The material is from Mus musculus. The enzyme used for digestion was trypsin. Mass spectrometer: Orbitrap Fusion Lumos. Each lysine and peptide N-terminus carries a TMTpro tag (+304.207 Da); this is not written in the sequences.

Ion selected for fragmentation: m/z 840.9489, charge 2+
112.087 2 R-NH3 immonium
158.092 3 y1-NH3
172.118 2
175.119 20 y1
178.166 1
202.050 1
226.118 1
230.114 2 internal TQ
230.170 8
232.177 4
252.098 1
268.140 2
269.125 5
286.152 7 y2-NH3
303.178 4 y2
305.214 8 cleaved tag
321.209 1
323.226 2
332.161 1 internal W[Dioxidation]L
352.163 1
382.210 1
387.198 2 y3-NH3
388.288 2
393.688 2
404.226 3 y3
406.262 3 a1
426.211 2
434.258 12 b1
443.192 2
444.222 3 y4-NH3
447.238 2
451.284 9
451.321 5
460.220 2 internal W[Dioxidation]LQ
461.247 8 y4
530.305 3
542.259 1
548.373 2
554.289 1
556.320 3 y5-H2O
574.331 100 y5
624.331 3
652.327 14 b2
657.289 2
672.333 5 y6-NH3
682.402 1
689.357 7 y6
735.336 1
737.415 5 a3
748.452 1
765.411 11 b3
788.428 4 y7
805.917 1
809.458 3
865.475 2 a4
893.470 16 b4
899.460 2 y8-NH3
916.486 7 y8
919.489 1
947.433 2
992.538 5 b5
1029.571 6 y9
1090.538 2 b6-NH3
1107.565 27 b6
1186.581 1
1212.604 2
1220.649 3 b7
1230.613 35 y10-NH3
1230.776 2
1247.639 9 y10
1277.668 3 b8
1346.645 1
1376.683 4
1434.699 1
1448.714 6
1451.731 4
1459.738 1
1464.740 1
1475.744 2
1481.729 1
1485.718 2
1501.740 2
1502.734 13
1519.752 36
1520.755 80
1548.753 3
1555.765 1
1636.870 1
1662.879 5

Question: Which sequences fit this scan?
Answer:
#1 EW[Dioxidation]LQVDLGTQR (90%)

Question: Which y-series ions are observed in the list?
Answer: y1, y2, y3, y4, y5, y6, y7, y8, y9 and y10.